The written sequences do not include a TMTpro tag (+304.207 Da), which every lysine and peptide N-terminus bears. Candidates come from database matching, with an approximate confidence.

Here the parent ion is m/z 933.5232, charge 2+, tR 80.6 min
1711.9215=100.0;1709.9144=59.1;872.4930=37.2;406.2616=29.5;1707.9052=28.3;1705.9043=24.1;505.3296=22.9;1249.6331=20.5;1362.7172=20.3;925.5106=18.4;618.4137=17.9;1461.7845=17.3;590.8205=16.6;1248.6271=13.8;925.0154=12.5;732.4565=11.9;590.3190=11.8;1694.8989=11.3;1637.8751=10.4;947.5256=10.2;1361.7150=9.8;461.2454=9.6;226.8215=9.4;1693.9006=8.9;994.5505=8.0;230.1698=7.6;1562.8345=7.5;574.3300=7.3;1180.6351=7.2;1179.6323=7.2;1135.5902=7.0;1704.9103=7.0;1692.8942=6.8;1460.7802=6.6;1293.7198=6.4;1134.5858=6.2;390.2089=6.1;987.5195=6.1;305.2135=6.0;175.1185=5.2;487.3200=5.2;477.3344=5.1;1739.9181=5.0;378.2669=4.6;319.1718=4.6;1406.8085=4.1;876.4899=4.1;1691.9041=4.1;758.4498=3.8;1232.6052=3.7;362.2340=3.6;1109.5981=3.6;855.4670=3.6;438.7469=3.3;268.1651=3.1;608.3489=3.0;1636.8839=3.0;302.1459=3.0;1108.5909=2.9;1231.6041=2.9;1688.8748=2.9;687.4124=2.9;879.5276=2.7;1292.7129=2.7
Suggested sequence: TVINFDNAIIAAGSR [0.99]
PTMs: only the fixed ones
Elemental formula: C76[13C]7H137N21[15N]2O25
Precursor mass error: -0.7 ppm
Cleavages seen: 13 of 14
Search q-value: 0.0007
Order not fixed by the main ion series: G13-S14
Peak assignments: 175.12: y1+; 302.15: y3-NH3+; 305.21: intact tag; 319.17: y3+; 378.27: a1+; 390.21: y4+; 406.26: b1+; 461.25: y5+; 477.33: a2+; 487.32: b2-H2O+; 505.33: b2+; 574.33: y6+; 618.41: b3+; 687.41: y7+; 732.46: b4+; 758.45: y8+; 855.47: y9-NH3+; 872.49: y9+; 879.53: b5+; 925.02: precursor-NH3++; 925.51: precursor-NH3++ isotope; 987.52: y10+; 994.55: b6+; 1108.59: b7+; 1109.60: b7+ isotope; 1134.59: y11+; 1135.59: y11+ isotope; 1179.63: b8+; 1180.64: b8+ isotope; 1231.60: y12-NH3+; 1232.61: y12-NH3+ isotope; 1248.63: y12+; 1249.63: y12+ isotope; 1292.71: b9+; 1361.72: y13+; 1460.78: y14+

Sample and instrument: enzyme=trypsin. The measurements were made on Orbitrap Fusion Lumos.